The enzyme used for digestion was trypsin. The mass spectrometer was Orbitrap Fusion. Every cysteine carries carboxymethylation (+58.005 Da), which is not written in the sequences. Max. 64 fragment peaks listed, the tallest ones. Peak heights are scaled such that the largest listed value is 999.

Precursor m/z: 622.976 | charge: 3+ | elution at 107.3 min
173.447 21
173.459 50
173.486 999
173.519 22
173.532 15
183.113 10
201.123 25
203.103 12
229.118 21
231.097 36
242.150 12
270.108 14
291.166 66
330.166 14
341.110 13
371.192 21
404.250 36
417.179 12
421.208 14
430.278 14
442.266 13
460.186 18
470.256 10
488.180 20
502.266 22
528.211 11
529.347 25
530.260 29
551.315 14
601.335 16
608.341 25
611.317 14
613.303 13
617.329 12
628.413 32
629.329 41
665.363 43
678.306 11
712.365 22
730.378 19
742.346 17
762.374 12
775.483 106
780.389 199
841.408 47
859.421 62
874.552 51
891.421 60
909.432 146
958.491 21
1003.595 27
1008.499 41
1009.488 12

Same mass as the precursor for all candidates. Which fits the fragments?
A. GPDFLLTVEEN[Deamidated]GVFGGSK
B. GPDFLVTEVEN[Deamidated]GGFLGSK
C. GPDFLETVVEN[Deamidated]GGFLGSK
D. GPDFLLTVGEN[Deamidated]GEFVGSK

Option: B; peptide: GPDFLVTEVEN[Deamidated]GGFLGSK.

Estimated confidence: confident
Labelled peaks: 780.389: y8, 909.432: y9, 291.166: y3, 859.421: b8, 891.421: y9-H2O, 841.408: b8-H2O, 665.363: y7, 1008.499: y10, 629.329: b6, 404.250: y4, 530.260: b5, 608.341: y6, 712.365: b7-H2O, 502.266: a5, 958.491: b9, 730.378: b7, 601.335: a6, 551.315: y5, 611.317: b6-H2O, 330.166: int. VTE, 270.108: b3, 417.179: b4, 762.374: y8-H2O